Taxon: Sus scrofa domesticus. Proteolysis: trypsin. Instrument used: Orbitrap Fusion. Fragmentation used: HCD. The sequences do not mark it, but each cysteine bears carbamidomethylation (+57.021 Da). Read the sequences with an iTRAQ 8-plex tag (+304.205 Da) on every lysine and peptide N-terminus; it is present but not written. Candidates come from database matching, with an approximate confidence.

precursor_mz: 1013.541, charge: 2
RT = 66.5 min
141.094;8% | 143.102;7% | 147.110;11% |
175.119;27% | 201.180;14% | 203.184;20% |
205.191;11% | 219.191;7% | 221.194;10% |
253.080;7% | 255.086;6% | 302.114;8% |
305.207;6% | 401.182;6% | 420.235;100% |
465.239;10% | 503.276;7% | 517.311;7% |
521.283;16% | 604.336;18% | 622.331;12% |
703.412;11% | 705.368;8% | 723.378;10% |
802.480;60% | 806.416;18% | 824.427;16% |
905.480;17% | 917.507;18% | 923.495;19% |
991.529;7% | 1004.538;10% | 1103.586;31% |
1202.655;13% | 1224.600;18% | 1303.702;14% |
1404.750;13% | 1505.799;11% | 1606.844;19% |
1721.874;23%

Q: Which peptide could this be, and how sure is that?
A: DTTTTVWDVVSATVAR
Probability correct: 99%

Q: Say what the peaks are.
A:
ion	m/z
b1	420.235
y8	802.480
y10	1103.586
y1	175.119
b6	923.495
y15	1606.844
b8	1224.600
y6	604.336
y9	917.507
b5-H2O	806.416
b6-H2O	905.480
b5	824.427
b2	521.283
y12	1303.702
y11	1202.655
y13	1404.750
b3	622.331
y7	703.412
y14	1505.799
precursor-H2O++	1004.538
b4	723.378
internal WD	302.114
b4-H2O	705.368
b2-H2O	503.276
y5	517.311
internal VWD	401.182

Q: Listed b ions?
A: b1, b2, b3, b4, b5, b6 and b8.

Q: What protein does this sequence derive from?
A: Titin (A0A480SN35), residues 18139 to 18154 (shared; other genes: 19).

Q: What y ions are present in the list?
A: y1, y5, y6, y7, y8, y9, y10, y11, y12, y13, y14 and y15.